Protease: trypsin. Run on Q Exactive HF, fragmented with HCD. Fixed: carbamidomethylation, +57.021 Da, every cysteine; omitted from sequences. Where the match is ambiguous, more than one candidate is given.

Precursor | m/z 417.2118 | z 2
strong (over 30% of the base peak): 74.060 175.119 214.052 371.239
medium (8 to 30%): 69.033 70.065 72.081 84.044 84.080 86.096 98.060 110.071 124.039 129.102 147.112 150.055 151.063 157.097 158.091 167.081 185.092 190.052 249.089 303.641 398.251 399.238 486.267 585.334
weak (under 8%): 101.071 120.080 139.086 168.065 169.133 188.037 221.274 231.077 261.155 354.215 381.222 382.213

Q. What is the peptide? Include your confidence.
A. TM(ox)VDPVR - confident

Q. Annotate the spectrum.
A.
ion	m/z
P immonium	70.065
V immonium	72.081
a1	74.060
y1-NH3	158.091
y1	175.119
b2-CH4SO	185.092
b2-H2O	231.077
b2	249.089
y3-NH3	354.215
y3	371.239
y4	486.267
y5	585.334